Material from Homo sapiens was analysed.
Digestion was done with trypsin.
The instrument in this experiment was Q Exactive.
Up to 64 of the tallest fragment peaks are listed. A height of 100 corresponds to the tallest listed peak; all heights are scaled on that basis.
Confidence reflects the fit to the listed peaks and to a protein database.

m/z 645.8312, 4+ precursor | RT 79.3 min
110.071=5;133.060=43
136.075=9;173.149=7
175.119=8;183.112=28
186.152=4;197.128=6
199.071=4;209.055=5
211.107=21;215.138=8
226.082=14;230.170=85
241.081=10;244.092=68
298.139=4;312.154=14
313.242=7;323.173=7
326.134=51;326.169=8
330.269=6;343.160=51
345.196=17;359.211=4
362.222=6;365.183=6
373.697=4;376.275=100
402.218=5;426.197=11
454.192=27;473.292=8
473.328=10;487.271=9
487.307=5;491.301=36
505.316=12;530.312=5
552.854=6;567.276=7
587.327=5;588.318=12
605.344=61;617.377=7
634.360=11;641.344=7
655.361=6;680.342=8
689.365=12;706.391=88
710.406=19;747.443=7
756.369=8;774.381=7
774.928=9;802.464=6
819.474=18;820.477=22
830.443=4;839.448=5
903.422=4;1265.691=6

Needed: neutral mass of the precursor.
2579.296 Da [(m/z − 1.00728) × 4].

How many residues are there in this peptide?
Length: 16 residues.

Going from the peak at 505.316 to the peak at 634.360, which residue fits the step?
The spacing of 129.044 matches glutamate (E), whose residue mass is 129.043.

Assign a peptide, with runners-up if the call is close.
  DK[TMT6plex]GDEEEEGEEK[TMT6plex]LEEK[TMT6plex] 99%

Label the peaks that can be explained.
- 376.275: y1
- 505.316: y2
- 634.360: y3
- 747.443: y4
- 552.854: y5++
- 617.377: y6++
- 710.406: y8++
- 774.928: y9++
- 839.448: y10++
- 473.292: b2
- 530.312: b3
- 323.173: b4++
- 774.381: b5
- 903.422: b6
- 487.307: y2-H2O
- 830.443: y10-H2O++
- 756.369: b5-H2O
- 230.170: tag ion

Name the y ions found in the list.
y1, y2, y3, y4, y5, y6, y8, y9 and y10.

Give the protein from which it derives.
Calnexin (CANX, P27824), residues 536 to 551.

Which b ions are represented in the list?
b2, b3, b4, b5 and b6.

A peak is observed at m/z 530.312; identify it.
The identity of the m/z 530.312 peak is b3: the first 3 residues (DKG), charge 1+.